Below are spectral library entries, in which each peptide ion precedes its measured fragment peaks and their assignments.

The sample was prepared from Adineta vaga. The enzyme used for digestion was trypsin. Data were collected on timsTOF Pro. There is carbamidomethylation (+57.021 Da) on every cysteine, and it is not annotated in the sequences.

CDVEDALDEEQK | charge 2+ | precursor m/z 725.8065
248.070 5 a2
261.157 5
275.172 8 y2
276.066 58 b2
330.114 6
344.146 5 internal-DVE
347.140 23 a3
358.109 6
372.188 7 y6-H2O++
375.135 50 b3
386.204 10 y3-H2O
404.212 7 y3
458.177 5
488.283 6
498.225 6
504.177 25 b4
530.204 8
533.258 33 y4
585.245 6
601.195 12 b5-H2O
602.177 10
602.325 10
603.188 7
604.328 7
619.198 23 b5
630.275 5 y5-H2O
648.284 64 y5
672.227 12 b6-H2O
673.269 6
690.241 16 b6
708.287 5
715.409 17
716.418 18
716.801 20 p-H2O++
717.266 5
717.299 21 p-NH3++
717.803 23 p-NH3++ isotope
719.698 14
720.031 8
761.370 61 y6
775.326 8 a7
785.317 5 b7-H2O
803.326 15 b7
811.379 5
815.483 9
832.403 75 y7
846.454 20
847.397 6
918.352 9 b8
930.411 6 y8-NH3
947.429 86 y8
957.480 5
958.475 6
974.503 14
997.481 9
1058.474 18 y9-H2O
1076.474 100 y9
1103.554 8
1105.554 5
1175.543 36 y10
1201.552 5
1218.578 27
1219.581 27
1290.567 12 y11
Match confidence: firm

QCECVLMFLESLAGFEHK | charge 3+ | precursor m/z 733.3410
272.071 16 b2-NH3
386.664 8
395.666 8
413.219 15 y3
418.139 25 b3
452.183 8
459.229 7
461.187 8
470.130 8
489.275 8
505.273 7
509.254 12 y9++
514.253 14
534.718 8
556.795 14 y10-H2O++
560.227 8
561.142 18 b4-NH3
563.154 7
565.796 12 y10++
569.204 10
578.168 7 b4
578.179 7
591.264 10
594.983 8
605.291 9
617.307 72 y5
627.353 14
639.336 18 y11++
648.316 7
649.241 7 a5
659.231 16 b5-H2O
660.207 10 b5-NH3
662.265 16
677.234 32 b5
686.340 7
688.343 100 y6
690.994 9
704.854 13 y12++
710.352 8
727.344 39 p-H2O+++
727.668 14 p-NH3+++
728.359 15
735.707 8
761.390 20 y13++
762.398 21
766.396 7
772.316 21 b6-H2O
773.304 17 b6-NH3
790.322 44 b6
791.294 7
797.885 8
801.428 34 y7
862.921 7
870.446 7 y8-H2O
888.460 63 y8
903.353 15 b7-H2O
904.343 16 b7-NH3
906.419 7
921.366 33 b7
999.490 16 y9-H2O
1017.500 46 y9
1050.420 8 b8-H2O
1130.581 40 y10
1277.655 15 y11
Match confidence: firm

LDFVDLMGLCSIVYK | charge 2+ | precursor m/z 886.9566
229.117 4 b2
310.174 23 y2
331.170 6
341.218 4
342.202 5
362.171 18 internal-DFV
376.188 39 b3
409.245 15 y3
429.253 6
447.260 16 a4
457.228 11
473.247 5
475.256 22 b4
477.201 13 internal-DFVD
491.211 7
522.332 5 y4
530.271 4
531.263 8
544.283 5
545.251 5
560.343 4
562.286 5 a5
570.258 4
572.273 20 b5-H2O
588.342 5
590.284 44 b5
604.301 14
605.288 4
609.362 19 y5
628.294 6
629.301 7
630.324 5
658.346 6
662.296 5
675.370 14 a6
685.354 4 b6-H2O
703.313 7
703.366 35 b6
705.369 5
716.719 4
721.328 14
721.902 6
735.338 6
758.406 5
769.392 39 y6
771.387 8
771.436 8
772.899 7 y13++
772.929 4
778.353 8
790.379 7
834.411 24 b7
882.475 25 y7
888.967 7
892.435 8
939.500 100 y8
942.494 7
1070.537 54 y9
1183.626 12 y10
1197.941 5
1198.612 7
1298.653 32 y11
1301.672 5
1397.721 5 y12
Match confidence: firm

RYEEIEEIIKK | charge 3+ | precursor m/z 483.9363
215.140 2 internal-EI-CO
243.135 2 internal-EI
259.094 3 internal-EE
275.208 7 y2
279.146 2
292.180 2 a2
314.171 2
320.173 6 b2
326.171 2
332.176 2
348.203 7
354.163 2 internal-EEI-H2O
370.279 2 y3-H2O
371.230 7 y6-H2O++
372.177 8 internal-EEI
376.866 2
388.293 9 y3
416.298 2
421.218 4 a3
432.186 2 b3-NH3
437.282 2
446.911 5
449.215 22 b3
496.265 9
501.376 16 y4
533.236 3
550.263 22 a4
555.789 5
559.261 2
560.249 5 b4-H2O
561.235 3 b4-NH3
563.370 4
564.796 14
578.259 100 b4
612.408 5 y5-H2O
613.357 2
621.340 2
626.326 2
630.418 33 y5
645.337 2
647.316 1
661.357 3
663.349 15 a5
669.864 11
673.328 3 b5-H2O
675.351 2
691.341 37 b5
692.410 3
723.442 4
741.449 15 y6-H2O
759.462 34 y6
769.448 2
776.359 1
792.385 4 a6
802.372 3 b6-H2O
807.439 2
820.380 20 b6
872.545 3 y7
894.464 8
921.431 2 a7
931.420 2 b7-H2O
949.426 9 b7
991.517 24
1062.511 2 b8
Match confidence: firm

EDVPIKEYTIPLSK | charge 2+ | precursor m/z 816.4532
211.148 3
234.146 9 y2
245.078 5 b2
283.141 6
298.175 8 internal-PLS
316.150 4 a3
339.242 9 internal-PIK
344.146 5 b3
347.228 5 y3
426.272 4 y4-H2O
441.199 6 b4
444.284 100 y4
510.268 7
539.810 4 y9++
540.313 4 y9++ isotope
554.286 5 b5
555.282 4
558.371 3
585.811 5 b10-H2O++
595.310 5
635.344 17
644.880 77 y11++
658.417 3 y6
677.407 4
694.416 63 y12++
708.301 14
732.396 8 internal-PIKEYT
751.386 6
794.336 5
795.335 6
795.420 3
803.467 5 y7-H2O
807.445 34 p-H2O++
807.870 4
808.346 9
808.879 5
809.935 4
811.422 9 b7
812.415 4
818.851 4
818.955 6
819.104 4
821.476 6 y7
827.469 5
845.480 23
882.412 4
927.555 6
931.513 4
950.522 19 y8
952.535 4
975.481 4
1006.430 3
1045.940 4
1053.466 4
1057.515 6 b9-H2O
1075.527 9 b9
1078.615 14 y9
1123.507 5
1170.609 6 b10-H2O
1171.603 6 b10-NH3
1172.668 5
1188.614 20 b10
1288.751 7 y11
1289.749 8 y11 isotope
Match confidence: firm

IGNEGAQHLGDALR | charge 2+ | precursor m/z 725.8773
248.068 12
249.159 13
359.239 20 y3
490.266 12
490.767 27 y9++
519.275 20 y10++
528.227 12
531.289 91 y5
540.295 12
558.750 14
572.595 12
574.794 48 y11-H2O++
583.281 14
583.310 21
583.813 36
605.269 12
605.338 32
607.270 15
610.818 12
611.270 13
623.792 20
623.810 18
624.663 14
633.643 13
639.260 17
640.778 13
641.323 27
644.377 46 y6
655.280 13
661.329 19
669.330 100 y13++
671.088 14
671.322 17
672.310 16
673.265 12
674.824 31
676.378 17
687.995 12
688.324 15
697.636 12
704.279 22
716.307 13
716.324 15
716.876 16 p-H2O++
717.363 63 p-NH3++
717.850 17
718.241 15
719.671 20
720.991 13
727.573 14
727.800 12
781.435 58 y7
782.126 14
787.328 13
792.117 15
804.439 17
807.378 25 b8
874.441 15
891.479 31 y8-H2O
909.490 43 y8
920.461 25 b9
1037.555 31 y10
1092.511 32 b11
1165.553 12
Match confidence: firm